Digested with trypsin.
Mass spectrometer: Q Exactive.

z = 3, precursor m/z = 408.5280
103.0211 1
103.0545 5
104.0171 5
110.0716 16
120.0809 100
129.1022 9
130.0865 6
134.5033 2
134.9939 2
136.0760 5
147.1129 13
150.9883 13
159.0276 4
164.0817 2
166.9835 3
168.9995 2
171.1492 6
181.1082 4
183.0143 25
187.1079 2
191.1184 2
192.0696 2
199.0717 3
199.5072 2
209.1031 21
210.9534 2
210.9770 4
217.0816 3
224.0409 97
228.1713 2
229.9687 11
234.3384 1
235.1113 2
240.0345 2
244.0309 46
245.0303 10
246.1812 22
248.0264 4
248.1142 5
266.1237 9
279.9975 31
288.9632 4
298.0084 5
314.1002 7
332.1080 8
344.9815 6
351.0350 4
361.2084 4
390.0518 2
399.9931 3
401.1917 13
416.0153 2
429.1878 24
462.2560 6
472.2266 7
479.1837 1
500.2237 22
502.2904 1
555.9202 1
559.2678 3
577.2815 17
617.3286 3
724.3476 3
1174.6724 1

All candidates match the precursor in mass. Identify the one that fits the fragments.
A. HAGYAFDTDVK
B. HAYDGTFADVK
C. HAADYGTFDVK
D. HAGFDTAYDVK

Option A, HAGYAFDTDVK.

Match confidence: 99%
Assigned peaks: 110.0716 immonium H; 120.0809 immonium F; 129.1022 y1-18; 130.0865 y1-17; 136.0760 immonium Y; 147.1129 y1; 181.1082 y3^2+; 199.0717 internal-DT-18; 209.1031 b2; 217.0816 internal-DT; 228.1713 y2-18; 246.1812 y2; 248.1142 b3-18; 266.1237 b3; 314.1002 internal-DTD-18; 332.1080 internal-DTD; 361.2084 y3; 401.1917 a4; 429.1878 b4; 462.2560 y4; 472.2266 a5; 500.2237 b5; 559.2678 y5-18; 577.2815 y5; 724.3476 y6